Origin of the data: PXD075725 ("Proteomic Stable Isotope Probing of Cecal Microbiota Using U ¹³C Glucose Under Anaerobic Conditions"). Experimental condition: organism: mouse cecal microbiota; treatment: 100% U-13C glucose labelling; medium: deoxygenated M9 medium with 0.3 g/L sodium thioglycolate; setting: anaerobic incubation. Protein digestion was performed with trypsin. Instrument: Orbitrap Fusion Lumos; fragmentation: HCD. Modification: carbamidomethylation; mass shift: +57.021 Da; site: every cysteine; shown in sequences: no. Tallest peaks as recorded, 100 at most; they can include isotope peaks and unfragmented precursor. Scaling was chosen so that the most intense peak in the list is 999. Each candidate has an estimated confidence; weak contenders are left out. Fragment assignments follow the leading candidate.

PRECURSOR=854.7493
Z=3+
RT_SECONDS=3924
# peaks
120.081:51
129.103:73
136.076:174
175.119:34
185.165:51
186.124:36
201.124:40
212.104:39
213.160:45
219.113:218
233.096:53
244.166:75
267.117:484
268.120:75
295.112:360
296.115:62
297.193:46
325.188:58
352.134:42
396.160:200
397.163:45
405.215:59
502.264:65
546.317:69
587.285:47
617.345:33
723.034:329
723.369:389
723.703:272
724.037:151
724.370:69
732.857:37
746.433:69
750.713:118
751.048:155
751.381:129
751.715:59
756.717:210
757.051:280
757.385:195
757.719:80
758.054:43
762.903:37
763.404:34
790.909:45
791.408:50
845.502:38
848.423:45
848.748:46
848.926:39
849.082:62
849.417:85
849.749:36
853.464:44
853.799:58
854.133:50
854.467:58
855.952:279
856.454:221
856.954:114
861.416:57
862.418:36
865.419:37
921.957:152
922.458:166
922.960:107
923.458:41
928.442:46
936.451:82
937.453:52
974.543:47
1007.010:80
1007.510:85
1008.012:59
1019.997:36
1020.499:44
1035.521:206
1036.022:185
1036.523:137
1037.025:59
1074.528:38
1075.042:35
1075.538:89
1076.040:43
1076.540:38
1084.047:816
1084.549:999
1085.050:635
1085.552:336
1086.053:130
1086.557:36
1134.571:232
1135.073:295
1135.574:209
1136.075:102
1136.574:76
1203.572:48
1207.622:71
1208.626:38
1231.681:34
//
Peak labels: 546.32 (y4), 746.43 (y6), 845.50 (y7), 974.54 (y8), 1231.68 (y10), 790.91 (y13^2), 848.42 (y14^2), 921.96 (y15^2), 1007.01 (y17^2), 1035.52 (y18^2), 1084.05 (y19^2), 723.03 (y19^3), 1134.57 (y20^2), 756.72 (y20^3), 295.11 (b2), 396.16 (b3), 129.10 (y1-H2O), 1075.54 (y19-NH3^2), 267.12 (a2), 201.12 (int(VT)), 212.10 (int(PGG)), 233.10 (int(MT)), 325.19 (int(PGGI)), 587.29 (int(PGGIFD)), 120.08 (imm F), 136.08 (imm Y), 268.12 (a2 M+1), 296.12 (b2 M+1), 397.16 (b3 M+1), 723.37 (y19^3 M+1), 723.70 (y19^3 M+2), 724.04 (y19^3 M+3), 757.05 (y20^3 M+1), 757.39 (y20^3 M+2), 757.72 (y20^3 M+3), 791.41 (y13^2 M+1), 848.93 (y14^2 M+1), 922.46 (y15^2 M+1), 922.96 (y15^2 M+2), 923.46 (y15^2 M+3), 1007.51 (y17^2 M+1), 1008.01 (y17^2 M+2), 1036.02 (y18^2 M+1), 1036.52 (y18^2 M+2), 1037.03 (y18^2 M+3), 1076.04 (y19-NH3^2 M+1), 1076.54 (y19-NH3^2 M+2), 1084.55 (y19^2 M+1), 1085.05 (y19^2 M+2), 1085.55 (y19^2 M+3), 1135.07 (y20^2 M+1), 1135.57 (y20^2 M+2), 1136.08 (y20^2 M+3)
Likeliest peptide: YMTPGGIFDAYDEKEVTVWGRK [99%]
Mods: none | Calculated mass: 2561.2261 Da | Precursor error: +0.0 ppm | Precursor neutral mass: 2561.226 Da